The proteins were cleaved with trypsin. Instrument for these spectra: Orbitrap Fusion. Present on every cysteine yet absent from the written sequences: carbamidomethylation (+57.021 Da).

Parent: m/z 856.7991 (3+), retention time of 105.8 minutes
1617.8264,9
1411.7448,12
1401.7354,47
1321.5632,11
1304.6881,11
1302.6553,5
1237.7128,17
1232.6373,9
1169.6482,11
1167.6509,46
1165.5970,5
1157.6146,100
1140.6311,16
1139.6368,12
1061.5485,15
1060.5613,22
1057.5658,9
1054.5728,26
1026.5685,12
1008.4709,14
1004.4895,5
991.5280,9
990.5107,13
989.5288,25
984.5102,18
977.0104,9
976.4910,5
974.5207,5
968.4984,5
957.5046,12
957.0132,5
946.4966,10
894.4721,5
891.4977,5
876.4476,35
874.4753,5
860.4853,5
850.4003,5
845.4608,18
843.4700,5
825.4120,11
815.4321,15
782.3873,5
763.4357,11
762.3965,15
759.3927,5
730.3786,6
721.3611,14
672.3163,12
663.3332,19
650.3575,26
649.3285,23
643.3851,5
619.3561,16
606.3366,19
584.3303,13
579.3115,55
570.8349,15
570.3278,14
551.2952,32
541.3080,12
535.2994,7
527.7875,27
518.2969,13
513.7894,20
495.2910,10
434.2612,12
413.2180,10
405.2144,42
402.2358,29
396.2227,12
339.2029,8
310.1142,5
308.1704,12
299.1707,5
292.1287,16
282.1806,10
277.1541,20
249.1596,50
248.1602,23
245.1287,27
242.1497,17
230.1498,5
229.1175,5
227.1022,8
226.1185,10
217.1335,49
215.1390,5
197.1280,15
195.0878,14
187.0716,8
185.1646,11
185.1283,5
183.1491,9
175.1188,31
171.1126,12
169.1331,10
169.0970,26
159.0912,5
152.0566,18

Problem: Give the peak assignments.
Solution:
230.1498: y2-H2O
248.1602: y2
249.1596: a2
277.1541: b2
282.1806: internal PAI
299.1707: internal AIN
308.1704: internal GHL
310.1142: internal DGH
396.2227: internal PAIN
405.2144: b3
413.2180: internal PFPA
434.2612: y4
495.2910: internal PAINV
518.2969: b4
527.7875: b9^2+
579.3115: y11^2+
584.3303: b10^2+
663.3332: y6
762.3965: y7
843.4700: b7-NH3
860.4853: b7
876.4476: y8
989.5288: y9
1026.5685: a9
1054.5728: b9
1060.5613: y10
1157.6146: y11
1167.6509: b10
1304.6881: y12
1401.7354: y13

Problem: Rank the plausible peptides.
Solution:
* LYQLVKDGHLPFPAINVNDSVTK: 0.99

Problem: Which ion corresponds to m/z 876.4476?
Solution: Peak at m/z 876.4476, assigned y8: the last 8 residues (NVNDSVTK), charge 1+.

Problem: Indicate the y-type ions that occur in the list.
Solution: y2, y4, y6, y7, y8, y9, y10, y11, y12 and y13.